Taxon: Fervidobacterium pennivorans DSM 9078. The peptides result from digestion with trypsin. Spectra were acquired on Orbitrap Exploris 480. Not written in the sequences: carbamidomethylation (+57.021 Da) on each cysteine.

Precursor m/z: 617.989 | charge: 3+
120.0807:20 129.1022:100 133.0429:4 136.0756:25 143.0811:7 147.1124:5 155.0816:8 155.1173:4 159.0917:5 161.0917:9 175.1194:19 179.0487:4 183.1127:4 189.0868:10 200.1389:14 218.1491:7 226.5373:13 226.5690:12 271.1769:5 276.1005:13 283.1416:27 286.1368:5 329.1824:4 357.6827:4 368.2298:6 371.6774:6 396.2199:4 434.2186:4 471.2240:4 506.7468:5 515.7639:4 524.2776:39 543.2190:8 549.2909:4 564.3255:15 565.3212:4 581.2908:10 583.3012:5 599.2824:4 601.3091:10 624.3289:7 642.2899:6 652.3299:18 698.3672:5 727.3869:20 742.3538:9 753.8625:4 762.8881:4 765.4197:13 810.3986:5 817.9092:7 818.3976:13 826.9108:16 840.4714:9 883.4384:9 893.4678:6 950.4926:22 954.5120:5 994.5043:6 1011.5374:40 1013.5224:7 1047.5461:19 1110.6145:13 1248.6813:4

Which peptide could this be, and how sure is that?
AKEEFHVGNLYFNRK [near certain]

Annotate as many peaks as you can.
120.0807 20 immonium F
129.1022 100 y1-H2O+
133.0429 4 unassigned
136.0756 25 immonium Y
143.0811 7 unassigned
147.1124 5 y1+
155.0816 8 unassigned
155.1173 4 unassigned
159.0917 5 unassigned
161.0917 9 unassigned
175.1194 19 unassigned
179.0487 4 unassigned
183.1127 4 b2-NH3+
189.0868 10 unassigned
200.1389 14 b2+
218.1491 7 unassigned
226.5373 13 unassigned
226.5690 12 unassigned
271.1769 5 unassigned
276.1005 13 unassigned
283.1416 27 unassigned
286.1368 5 unassigned
329.1824 4 b3+
357.6827 4 unassigned
368.2298 6 unassigned
371.6774 6 b6++
396.2199 4 unassigned
434.2186 4 unassigned
471.2240 4 unassigned
506.7468 5 b9++
515.7639 4 unassigned
524.2776 39 unassigned
543.2190 8 int EEFH
549.2909 4 unassigned
564.3255 15 y4+
565.3212 4 unassigned
581.2908 10 unassigned
583.3012 5 unassigned
599.2824 4 unassigned
601.3091 10 unassigned
624.3289 7 y10++
642.2899 6 unassigned
652.3299 18 unassigned
698.3672 5 unassigned
727.3869 20 y5+
742.3538 9 b6+
753.8625 4 unassigned
762.8881 4 unassigned
765.4197 13 unassigned
810.3986 5 unassigned
817.9092 7 y13-H2O++
818.3976 13 y13-NH3++
826.9108 16 y13++
840.4714 9 y6+
883.4384 9 unassigned
893.4678 6 unassigned
950.4926 22 unassigned
954.5120 5 y7+
994.5043 6 y8-NH3+
1011.5374 40 y8+
1013.5224 7 unassigned
1047.5461 19 unassigned
1110.6145 13 y9+
1248.6813 4 unassigned

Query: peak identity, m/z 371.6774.
The identity of the m/z 371.6774 peak is b6++: the first 6 residues (AKEEFH), charge 2+.

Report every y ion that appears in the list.
y1, y4, y5, y6, y7, y8, y9, y10 and y13.